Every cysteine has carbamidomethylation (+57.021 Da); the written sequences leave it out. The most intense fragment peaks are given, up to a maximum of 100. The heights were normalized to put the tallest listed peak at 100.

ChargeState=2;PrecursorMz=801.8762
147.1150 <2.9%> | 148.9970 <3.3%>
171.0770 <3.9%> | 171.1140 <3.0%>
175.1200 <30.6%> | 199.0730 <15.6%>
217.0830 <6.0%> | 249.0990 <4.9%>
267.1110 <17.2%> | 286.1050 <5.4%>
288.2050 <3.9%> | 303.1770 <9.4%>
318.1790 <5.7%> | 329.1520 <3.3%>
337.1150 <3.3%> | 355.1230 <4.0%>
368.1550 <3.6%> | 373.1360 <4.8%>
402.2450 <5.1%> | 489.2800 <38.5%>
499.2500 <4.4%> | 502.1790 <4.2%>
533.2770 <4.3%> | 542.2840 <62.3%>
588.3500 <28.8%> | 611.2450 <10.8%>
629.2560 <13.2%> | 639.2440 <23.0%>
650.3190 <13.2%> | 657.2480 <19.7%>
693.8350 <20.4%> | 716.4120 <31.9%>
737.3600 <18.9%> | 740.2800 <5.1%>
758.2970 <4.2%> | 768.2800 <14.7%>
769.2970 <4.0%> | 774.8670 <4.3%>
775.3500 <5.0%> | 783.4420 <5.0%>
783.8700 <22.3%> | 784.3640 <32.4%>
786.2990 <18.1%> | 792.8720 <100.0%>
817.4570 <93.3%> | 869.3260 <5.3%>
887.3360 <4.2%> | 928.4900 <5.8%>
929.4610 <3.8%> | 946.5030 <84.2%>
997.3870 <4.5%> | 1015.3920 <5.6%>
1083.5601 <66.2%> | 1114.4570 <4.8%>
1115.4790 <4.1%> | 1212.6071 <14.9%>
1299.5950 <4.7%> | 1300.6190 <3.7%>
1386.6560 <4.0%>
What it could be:
1) ESSSEHETQVSNIR, 99%
Modified residues: none
Elemental formula: C63H103N21O28
Labelled peaks:
mz,ion
792.8720,precursor-H2O++
817.4570,y7
946.5030,y8
1083.5601,y9
542.2840,y9++
489.2800,y4
716.4120,y6
175.1200,y1
588.3500,y5
639.2440,b6-H2O
693.8350,y12++
657.2480,b6
737.3600,y13++
786.2990,b7
267.1110,int. EH
199.0730,b2-H2O
1212.6071,y10
768.2800,b7-H2O
650.3190,y11++
629.2560,a6
217.0830,b2
928.4900,y8-H2O
1015.3920,b9
286.1050,b3-H2O
869.3260,b8-H2O
402.2450,y3
249.0990,int. EH-H2O
1114.4570,b10
373.1360,b4-H2O
997.3870,b9-H2O
533.2770,y9-H2O++
758.2970,a7
887.3360,b8
502.1790,b5-H2O
1386.6560,y12
288.2050,y2
929.4610,y8-NH3

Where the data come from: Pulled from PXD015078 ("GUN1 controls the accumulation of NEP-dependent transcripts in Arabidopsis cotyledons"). Organism of origin: Arabidopsis thaliana. Sample conditions: strain: Col-0; genotype: wild type; material: seedlings (cotyledons); treatment: lincomycin; time: 6 days after sowing; extract: soluble protein fraction. Proteolysis: trypsin. Spectrometer: Q Exactive.